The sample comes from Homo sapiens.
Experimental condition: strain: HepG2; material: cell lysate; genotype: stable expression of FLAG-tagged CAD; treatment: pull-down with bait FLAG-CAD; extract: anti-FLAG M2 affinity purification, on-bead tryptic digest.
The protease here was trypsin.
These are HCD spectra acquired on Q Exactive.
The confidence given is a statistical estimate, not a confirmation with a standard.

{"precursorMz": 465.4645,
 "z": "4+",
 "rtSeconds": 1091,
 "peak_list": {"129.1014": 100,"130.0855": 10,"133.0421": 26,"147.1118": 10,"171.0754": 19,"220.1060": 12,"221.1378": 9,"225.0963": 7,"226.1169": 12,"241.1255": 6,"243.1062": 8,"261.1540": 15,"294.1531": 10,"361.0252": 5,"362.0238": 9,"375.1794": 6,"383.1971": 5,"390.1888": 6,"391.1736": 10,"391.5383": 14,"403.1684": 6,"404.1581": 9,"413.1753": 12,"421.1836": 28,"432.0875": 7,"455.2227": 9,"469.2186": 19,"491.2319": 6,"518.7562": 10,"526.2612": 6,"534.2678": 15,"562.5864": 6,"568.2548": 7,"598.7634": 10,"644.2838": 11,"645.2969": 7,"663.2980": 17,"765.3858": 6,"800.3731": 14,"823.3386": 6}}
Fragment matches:
147.1118  y(1) +K
261.1540  y(2) +N
421.1836  y(3) +C[Carbamidomethyl]
534.2678  y(4) +L
823.3386  y(6) +C[Carbamidomethyl]E
568.2548  y(14)+++
294.1531  b(2) +[Carbamidomethyl]-VH
800.3731  b(7)
469.2186  b(8)++ +H
518.7562  b(9)++ +V
598.7634  b(10)++ +C[Carbamidomethyl]
663.2980  b(11)++ +E
130.0855  y(1)-NH3
404.1581  y(3)-NH3
645.2969  y(5)-H2O
403.1684  y(6)-H2O++
491.2319  b(4)-H2O
129.1014  a(1)
225.0963  int. HS
133.0421  immonium C(cam)
Possible identities:
  [Carbamidomethyl]-VHSQGPHHVC[Carbamidomethyl]ELC[Carbamidomethyl]NK: more likely than not
  VH[Carbamidomethyl]SQGPHHVC[Carbamidomethyl]ELC[Carbamidomethyl]NK: less likely
Same sequence; the site is what is uncertain.
Source protein: Myc-associated zinc finger protein (MAZ, P56270)
Location: 412-426
Organism: Homo sapiens
Precursor neutral mass: 1857.829 Da